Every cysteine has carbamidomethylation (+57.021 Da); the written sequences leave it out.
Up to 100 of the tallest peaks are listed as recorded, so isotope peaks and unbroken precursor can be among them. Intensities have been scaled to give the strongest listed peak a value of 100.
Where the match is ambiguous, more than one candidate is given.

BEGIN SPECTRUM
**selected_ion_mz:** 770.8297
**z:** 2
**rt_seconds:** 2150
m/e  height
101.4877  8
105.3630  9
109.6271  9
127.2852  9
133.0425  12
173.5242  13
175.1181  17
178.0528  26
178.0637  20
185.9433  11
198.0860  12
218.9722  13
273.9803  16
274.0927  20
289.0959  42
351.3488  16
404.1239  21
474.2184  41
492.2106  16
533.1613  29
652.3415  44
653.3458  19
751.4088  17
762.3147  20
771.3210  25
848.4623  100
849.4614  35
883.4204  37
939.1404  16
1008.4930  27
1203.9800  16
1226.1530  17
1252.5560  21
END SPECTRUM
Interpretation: CQDECPVGTYGVR (confidence 99%)
Mods: only the fixed ones
Error: +0.2 ppm
Bonds covered: 7 of 12
Source protein: Multiple epidermal growth factor-like domains protein 10 (MEGF10, F6QX70)
Precursor neutral mass: 1539.645 Da
Order not shown by the fragments: C1-Q2, G8-V12
Matched peaks:
m/z 133.0425: a1
m/z 175.1181: y1
m/z 289.0959: b2
m/z 404.1239: b3
m/z 533.1613: b4
m/z 652.3415: y6
m/z 653.3458: y6 13C
m/z 751.4088: y7
m/z 762.3147: p-NH3^2+
m/z 848.4623: y8
m/z 849.4614: y8 13C
m/z 1008.4930: y9
m/z 1252.5560: y11

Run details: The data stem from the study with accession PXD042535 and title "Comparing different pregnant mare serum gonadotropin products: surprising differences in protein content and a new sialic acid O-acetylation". The biological material was derived from Equus caballus. The sample: material: pregnant mare serum gonadotropin product; product: company C. The digest was prepared with trypsin. The mass spectrometer was Q Exactive.